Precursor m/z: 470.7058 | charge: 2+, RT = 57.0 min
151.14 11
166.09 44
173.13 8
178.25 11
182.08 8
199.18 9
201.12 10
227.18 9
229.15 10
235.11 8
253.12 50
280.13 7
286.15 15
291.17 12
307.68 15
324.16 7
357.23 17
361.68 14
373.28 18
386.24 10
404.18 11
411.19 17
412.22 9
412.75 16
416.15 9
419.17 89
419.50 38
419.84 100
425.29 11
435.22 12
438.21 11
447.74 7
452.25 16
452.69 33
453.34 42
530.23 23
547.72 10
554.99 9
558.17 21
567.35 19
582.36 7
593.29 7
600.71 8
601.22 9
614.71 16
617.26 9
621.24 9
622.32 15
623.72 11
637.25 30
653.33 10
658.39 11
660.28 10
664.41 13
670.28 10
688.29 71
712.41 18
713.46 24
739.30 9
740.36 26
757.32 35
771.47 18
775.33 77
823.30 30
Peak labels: 166.09 [y(1)], 235.11 [y(2)-H2O], 253.12 [y(2)], 286.15 [b(2)], 324.16 [y(3)], 411.19 [y(4)], 530.23 [b(4)], 617.26 [b(5)], 637.25 [y(6)-H2O], 670.28 [b(6)-H2O], 688.29 [b(6)], 757.32 [b(7)-H2O], 775.33 [b(7)]
Ranked matches:
1. VWDESASF - 0.99
Modified residues: none
Bond coverage: 5 of 7
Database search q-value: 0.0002
Protein's organism: Homo sapiens

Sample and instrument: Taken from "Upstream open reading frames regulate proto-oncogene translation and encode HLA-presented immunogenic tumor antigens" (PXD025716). Sample species: Homo sapiens. Sample details: material: CD34-enriched hematopoietic progenitor cells from mobilized blood; clinical group: benign (no hematological malignancy); extract: HLA class I peptides (W6/32 immunoaffinity); method: nano-LC-MS/MS, Orbitrap Fusion Lumos, CID, positive. Digestion protocol: none (no protease). The spectra were recorded with CID fragmentation.